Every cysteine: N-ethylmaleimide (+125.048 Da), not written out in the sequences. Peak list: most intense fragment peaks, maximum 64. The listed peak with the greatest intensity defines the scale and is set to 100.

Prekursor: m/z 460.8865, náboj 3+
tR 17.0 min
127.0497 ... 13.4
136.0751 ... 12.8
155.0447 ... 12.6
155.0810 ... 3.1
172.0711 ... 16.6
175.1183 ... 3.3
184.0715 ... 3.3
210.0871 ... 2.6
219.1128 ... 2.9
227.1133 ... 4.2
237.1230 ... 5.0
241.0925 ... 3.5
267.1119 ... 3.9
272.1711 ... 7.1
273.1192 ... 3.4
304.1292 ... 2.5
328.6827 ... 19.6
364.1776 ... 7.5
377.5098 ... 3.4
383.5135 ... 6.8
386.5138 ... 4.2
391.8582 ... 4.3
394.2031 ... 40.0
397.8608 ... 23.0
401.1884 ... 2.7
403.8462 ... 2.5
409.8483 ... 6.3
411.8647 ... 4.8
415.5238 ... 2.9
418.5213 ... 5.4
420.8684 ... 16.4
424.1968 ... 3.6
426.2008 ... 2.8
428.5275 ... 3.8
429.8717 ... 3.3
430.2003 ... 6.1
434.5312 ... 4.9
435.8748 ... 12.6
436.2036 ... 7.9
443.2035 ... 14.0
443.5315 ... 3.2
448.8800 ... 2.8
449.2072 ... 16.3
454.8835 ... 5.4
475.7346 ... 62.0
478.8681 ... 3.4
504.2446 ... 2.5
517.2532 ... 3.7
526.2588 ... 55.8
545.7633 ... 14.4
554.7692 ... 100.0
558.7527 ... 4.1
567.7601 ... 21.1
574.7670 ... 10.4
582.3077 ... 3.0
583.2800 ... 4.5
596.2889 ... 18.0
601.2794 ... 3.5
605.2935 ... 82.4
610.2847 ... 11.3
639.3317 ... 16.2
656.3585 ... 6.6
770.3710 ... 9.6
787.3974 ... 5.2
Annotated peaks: 175.1183 -> y1 +R | 272.1711 -> y2 +P | 656.3585 -> y6 | 328.6827 -> y6 2+ | 787.3974 -> y7 +M | 394.2031 -> y7 2+ | 475.7346 -> y8 2+ +Y | 526.2588 -> y9 2+ +T | 554.7692 -> y10 2+ +G | 605.2935 -> y11 2+ +T | 172.0711 -> b2 +GN | 273.1192 -> b3 +T | 582.3077 -> y5-NH3 | 639.3317 -> y6-NH3 | 770.3710 -> y7-NH3 | 517.2532 -> y9-H2O 2+ | 545.7633 -> y10-H2O 2+ | 596.2889 -> y11-H2O 2+ | 155.0447 -> b2-NH3 | 454.8835 -> precursor-H2O 3+ | 136.0751 -> Imm-Y
ID: GNTGTYMGGNRPR 99%
Molecular formula: C55H89N21O19S | Calculated mass: 1379.6364 Da | Precursor error: +0.9 ppm | Bond coverage: 8 of 12 | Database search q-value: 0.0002 | Precursor neutral mass: 1379.638 Da | Residues whose order the peaks leave open: G1-N2, G8-R11

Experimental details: The study's record names Yarrowia lipolytica and Rhodotorula toruloides. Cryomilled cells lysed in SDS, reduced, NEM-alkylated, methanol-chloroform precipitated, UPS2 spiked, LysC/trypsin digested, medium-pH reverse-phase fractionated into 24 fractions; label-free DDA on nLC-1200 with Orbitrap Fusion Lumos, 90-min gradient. Sample details: strain: IFO0880; material: cells; method: label-free data-dependent acquisition, Orbitrap Fusion Lumos. The proteins had been digested by trypsin. Peptide fragmentation: HCD.